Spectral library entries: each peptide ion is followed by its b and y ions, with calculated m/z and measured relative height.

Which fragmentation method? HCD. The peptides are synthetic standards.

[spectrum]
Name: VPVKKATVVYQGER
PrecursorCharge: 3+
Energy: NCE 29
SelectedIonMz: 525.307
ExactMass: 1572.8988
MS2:
412.274[999] (b8²⁺);
652.305[941] (y5);
489.242[647] (y4);
362.739[549] (b7²⁺);
361.183[510] (y3);
737.922[490] (y13²⁺);
751.373[333] (y6);
461.808[294] (b9²⁺);
326.656[274] (y5²⁺);
197.128[255] (b2);
689.396[235] (y12²⁺);
639.862[157] (y11²⁺);
823.540[157] (b8);
543.340[118] (b10²⁺);
175.119[98] (y1);
376.190[98] (y6²⁺);
724.472[98] (b7);
575.814[78] (y10²⁺);
607.369[59] (b11²⁺);
922.608[59] (b9);
1022.527[59] (y9);
245.124[39] (y4²⁺);
296.197[39] (b3);
850.442[39] (y7);
951.489[39] (y8);
425.725[20] (y7²⁺);
623.424[20] (b6);
1150.621[20] (y10)

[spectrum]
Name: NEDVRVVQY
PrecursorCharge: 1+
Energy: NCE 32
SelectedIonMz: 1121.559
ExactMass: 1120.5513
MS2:
763.446[999] (y6);
878.473[110] (y7);
614.289[80] (b5);
244.093[70] (b2);
359.120[70] (b3);
940.485[60] (b8);
458.188[40] (b4);
664.378[40] (y5);
713.358[20] (b6);
812.426[20] (b7)

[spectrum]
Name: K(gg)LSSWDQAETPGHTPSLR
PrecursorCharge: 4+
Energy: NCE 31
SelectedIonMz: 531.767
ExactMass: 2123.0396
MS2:
432.738[999] (y8²⁺);
583.302[719] (y11²⁺);
483.262[679] (y9²⁺);
472.288[490] (y4);
864.469[380] (y8);
573.336[280] (y5);
716.373[280] (b5);
831.400[280] (b6);
547.783[250] (y10²⁺);
416.203[210] (b6²⁺);
704.844[190] (y13²⁺);
647.331[180] (y12²⁺);
356.229[170] (b2);
175.119[160] (y1);
710.394[150] (y6);
355.701[130] (y6²⁺);
443.261[130] (b3);
767.416[130] (y7);
515.751[80] (b8²⁺);
384.212[70] (y7²⁺);
959.458[70] (b7);
358.690[60] (b5²⁺);
288.203[50] (y2)

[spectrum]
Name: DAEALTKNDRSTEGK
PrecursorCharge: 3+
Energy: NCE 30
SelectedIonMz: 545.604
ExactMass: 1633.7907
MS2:
660.349[999] (y12²⁺);
724.871[769] (y13²⁺);
624.831[679] (y11²⁺);
568.289[559] (y10²⁺);
187.071[390] (b2);
316.114[210] (b3);
204.134[120] (y2);
387.151[110] (b4);
517.765[110] (y9²⁺);
147.113[50] (y1);
677.358[50] (y6);
396.696[30] (y7²⁺);
792.385[30] (y7);
1135.570[30] (y10);
1034.522[20] (y9);
333.177[10] (y3);
500.235[10] (b5)

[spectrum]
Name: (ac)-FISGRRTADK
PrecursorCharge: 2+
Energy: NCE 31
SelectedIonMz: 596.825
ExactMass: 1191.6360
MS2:
523.773[999] (b9²⁺);
303.170[30] (b2);
466.259[30] (b8²⁺);
147.113[20] (y1);
380.217[20] (b6²⁺);
430.741[20] (b7²⁺);
262.140[10] (y2);
434.225[10] (y4);
502.286[10] (y9²⁺);
590.326[10] (y5);
603.325[10] (b5)

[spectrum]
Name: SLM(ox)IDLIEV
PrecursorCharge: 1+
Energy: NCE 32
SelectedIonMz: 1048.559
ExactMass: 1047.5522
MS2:
576.270[999] (b5);
348.159[819] (b3);
689.354[559] (b6);
461.243[310] (b4);
201.123[90] (b2);
802.438[70] (b7);
247.129[30] (y2);
931.480[20] (b8)

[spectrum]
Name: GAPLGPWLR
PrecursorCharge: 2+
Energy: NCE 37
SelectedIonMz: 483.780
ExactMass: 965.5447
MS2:
628.357[999] (y5);
741.441[480] (y6);
571.335[200] (y4);
838.493[120] (y7);
175.119[110] (y1);
226.119[60] (b3);
419.750[50] (y7²⁺);
129.066[40] (b2);
286.171[40] (y4²⁺);
474.282[30] (y3);
288.203[20] (y2)

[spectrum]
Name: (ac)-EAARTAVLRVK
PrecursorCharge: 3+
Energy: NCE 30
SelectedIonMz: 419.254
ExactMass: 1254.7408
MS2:
542.851[999] (y10²⁺);
507.333[160] (y9²⁺);
515.366[100] (y4);
614.435[50] (y5);
642.321[40] (b6);
307.721[20] (y5²⁺);
402.282[20] (y3);
471.814[20] (y8²⁺);
505.791[20] (b9²⁺);
571.283[20] (b5);
786.520[20] (y7);
243.098[10] (b2);
685.472[10] (y6)

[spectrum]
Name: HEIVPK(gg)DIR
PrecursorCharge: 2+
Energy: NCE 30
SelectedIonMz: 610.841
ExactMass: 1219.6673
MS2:
954.573[999] (y7);
267.109[829] (b2);
742.421[829] (y5);
288.203[679] (y2);
1083.616[579] (y8);
841.489[440] (y6);
380.193[370] (b3);
479.261[340] (b4);
933.479[160] (b7);
175.119[90] (y1);
371.714[40] (y5²⁺);
421.248[30] (y6²⁺);
403.230[20] (y3)

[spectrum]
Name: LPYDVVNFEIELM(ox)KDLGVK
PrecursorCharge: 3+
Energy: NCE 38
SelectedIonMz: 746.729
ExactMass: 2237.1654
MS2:
147.113[999] (y1);
416.287[829] (y4);
211.144[609] (b2);
659.409[519] (y6);
1048.571[480] (y9);
919.528[460] (y8);
531.314[400] (y5);
489.234[360] (b4);
588.303[350] (b5);
303.203[330] (y3);
687.371[320] (b6);
801.414[320] (b7);
1161.655[290] (y10);
806.444[280] (y7);
1290.697[220] (y11);
825.942[110] (y14²⁺);
854.437[100] (b14²⁺);
948.483[100] (b8);
1077.525[100] (b9);
719.387[90] (y12²⁺);
246.181[80] (y2);
776.408[80] (y13²⁺);
1014.522[80] (y17²⁺);
1437.766[70] (y12)

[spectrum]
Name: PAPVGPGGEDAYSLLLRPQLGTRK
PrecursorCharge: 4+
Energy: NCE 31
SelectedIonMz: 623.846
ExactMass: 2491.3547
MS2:
691.436[999] (y12²⁺);
591.378[659] (y10²⁺);
534.835[440] (y9²⁺);
647.919[440] (y11²⁺);
772.967[390] (y13²⁺);
365.218[250] (b4);
948.442[190] (b11);
877.405[140] (b10);
422.240[130] (b5);
478.293[100] (y8²⁺);
808.486[100] (y14²⁺);
865.999[100] (y15²⁺);
169.097[90] (b2);
799.478[70] (y7);
266.150[60] (b3);
633.336[50] (b8);
762.378[50] (b9);
576.314[40] (b7);
691.048[40] (y19³⁺);
147.113[30] (y1);
710.055[30] (y20³⁺);
987.542[30] (y18²⁺);
432.282[20] (y11³⁺);
461.283[20] (y4);
515.647[20] (y13³⁺);
519.293[20] (b6);
775.429[20] (y22³⁺);
1111.505[20] (b12);
1198.537[20] (b13);
1064.579[10] (y20²⁺)